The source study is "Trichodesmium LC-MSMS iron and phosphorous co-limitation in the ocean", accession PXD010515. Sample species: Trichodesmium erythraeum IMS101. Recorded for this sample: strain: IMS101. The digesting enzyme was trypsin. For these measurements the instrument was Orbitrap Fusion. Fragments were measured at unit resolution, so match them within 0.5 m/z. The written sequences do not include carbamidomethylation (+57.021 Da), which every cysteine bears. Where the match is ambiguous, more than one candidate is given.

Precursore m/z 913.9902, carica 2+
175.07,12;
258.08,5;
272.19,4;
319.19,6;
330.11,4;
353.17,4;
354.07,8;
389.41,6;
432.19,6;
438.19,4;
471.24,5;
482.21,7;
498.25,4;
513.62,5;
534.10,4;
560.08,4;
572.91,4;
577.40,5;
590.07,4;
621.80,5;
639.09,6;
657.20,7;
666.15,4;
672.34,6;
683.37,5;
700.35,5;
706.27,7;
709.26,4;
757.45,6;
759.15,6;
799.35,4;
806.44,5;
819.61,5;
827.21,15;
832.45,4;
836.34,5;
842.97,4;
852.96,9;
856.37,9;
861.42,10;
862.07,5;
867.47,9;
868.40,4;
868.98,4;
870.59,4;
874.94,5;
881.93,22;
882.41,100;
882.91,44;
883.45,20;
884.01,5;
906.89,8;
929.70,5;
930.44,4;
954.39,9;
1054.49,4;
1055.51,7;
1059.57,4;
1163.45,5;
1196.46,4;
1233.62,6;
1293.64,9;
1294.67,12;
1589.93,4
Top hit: VMM[+15.9949]RPAAPGTGVIAGGAVR - about even, 50%; or VM[+15.9949]MRPAAPGTGVIAGGAVR - less likely, 35%
Positional isomers that this scan does not fully resolve.
From protein: Small ribosomal subunit protein uS5 (rpsE, Q110C3); Species: Trichodesmium erythraeum
Fragment ions under the best match:
175.07: y1
1054.49: y12
1293.64: y15
870.59: b8
827.21: b18(2+)
882.41: y10-H2O